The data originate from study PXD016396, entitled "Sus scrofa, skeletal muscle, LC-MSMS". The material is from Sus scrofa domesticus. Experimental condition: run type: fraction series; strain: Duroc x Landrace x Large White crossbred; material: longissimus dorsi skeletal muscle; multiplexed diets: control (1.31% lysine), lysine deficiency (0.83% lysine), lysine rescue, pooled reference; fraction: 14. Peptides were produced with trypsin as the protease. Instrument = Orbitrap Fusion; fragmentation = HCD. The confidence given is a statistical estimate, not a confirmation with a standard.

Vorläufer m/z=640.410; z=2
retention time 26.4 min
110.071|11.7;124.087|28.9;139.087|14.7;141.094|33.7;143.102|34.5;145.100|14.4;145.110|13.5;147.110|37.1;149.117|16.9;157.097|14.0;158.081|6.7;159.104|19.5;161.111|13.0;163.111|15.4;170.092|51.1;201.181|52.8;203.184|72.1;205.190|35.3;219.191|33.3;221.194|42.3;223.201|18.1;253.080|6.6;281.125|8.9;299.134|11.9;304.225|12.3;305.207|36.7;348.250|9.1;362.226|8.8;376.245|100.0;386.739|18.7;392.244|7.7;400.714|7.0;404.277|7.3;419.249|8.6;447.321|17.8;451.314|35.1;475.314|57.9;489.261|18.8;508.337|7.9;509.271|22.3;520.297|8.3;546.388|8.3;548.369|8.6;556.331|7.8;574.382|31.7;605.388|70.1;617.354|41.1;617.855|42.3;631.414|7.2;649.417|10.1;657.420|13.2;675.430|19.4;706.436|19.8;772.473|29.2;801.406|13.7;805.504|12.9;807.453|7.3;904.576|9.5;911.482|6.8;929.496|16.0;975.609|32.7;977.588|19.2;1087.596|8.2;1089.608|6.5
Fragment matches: 451.314 is y1 +K[+304.2054] | 508.337 is y2 +G | 605.388 is y3 +P | 706.436 is y4 +T | 805.504 is y5 +V | 904.576 is y6 +V | 376.245 is b1 +[+304.2054]-A | 475.314 is b2 +V | 574.382 is b3 +V | 675.430 is b4 +T | 772.473 is b5 +P | 657.420 is b4-H2O | 348.250 is a1 | 447.321 is a2 | 546.388 is a3
Likeliest peptide: [+304.2054]-AVVTPGK[+304.2054] (confidence 99%)
PTMs: an iTRAQ 8-plex tag on the N-terminus and an iTRAQ 8-plex tag on K7 | Elemental formula: C44[13C]14H102N14[15N]2O15 | Share of listed intensity explained: 31% | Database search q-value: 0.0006 | Residues the ladder does not order: none